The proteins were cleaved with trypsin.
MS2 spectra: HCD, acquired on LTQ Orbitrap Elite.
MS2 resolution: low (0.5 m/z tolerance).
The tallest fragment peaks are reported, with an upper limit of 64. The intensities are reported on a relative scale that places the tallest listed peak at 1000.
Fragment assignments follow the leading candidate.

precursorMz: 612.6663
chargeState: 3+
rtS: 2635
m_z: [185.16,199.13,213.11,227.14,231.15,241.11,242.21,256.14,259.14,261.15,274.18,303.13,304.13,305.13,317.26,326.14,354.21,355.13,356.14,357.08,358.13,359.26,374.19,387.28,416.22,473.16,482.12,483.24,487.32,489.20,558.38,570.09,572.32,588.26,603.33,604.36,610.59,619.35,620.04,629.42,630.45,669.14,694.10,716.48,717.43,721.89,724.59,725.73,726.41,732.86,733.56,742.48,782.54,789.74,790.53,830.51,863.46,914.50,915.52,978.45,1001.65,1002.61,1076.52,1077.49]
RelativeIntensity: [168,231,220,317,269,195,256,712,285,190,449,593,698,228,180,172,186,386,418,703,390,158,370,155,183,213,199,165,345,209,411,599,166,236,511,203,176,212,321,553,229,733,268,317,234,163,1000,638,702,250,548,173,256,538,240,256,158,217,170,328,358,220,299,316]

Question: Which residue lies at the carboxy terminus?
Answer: K, that is, lysine.

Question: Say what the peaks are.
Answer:
mz,ion
317.26,y3
416.22,y4
487.32,y5
558.38,y6
629.42,y7
742.48,y8
914.50,y10
1001.65,y11
570.09,y12++
619.35,y13++
669.14,y14++
732.86,y15++
489.20,y15+++
789.74,y16++
259.14,b2
242.21,y2-H2O
241.11,b2-H2O
354.21,b3-H2O
1076.52,b10-H2O
231.15,a2
630.45,y7 isotope
1002.61,y11 isotope

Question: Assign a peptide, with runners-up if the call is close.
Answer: EEIQVVHSGDIAAAVGLK, near certain

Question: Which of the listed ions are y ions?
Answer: y3, y4, y5, y6, y7, y8, y10, y11, y12, y13, y14, y15 and y16.

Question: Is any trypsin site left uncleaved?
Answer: There are none.

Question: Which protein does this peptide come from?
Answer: Elongation factor G (fusA, B8I5N7, Ruminiclostridium cellulolyticum), residues 363 to 380.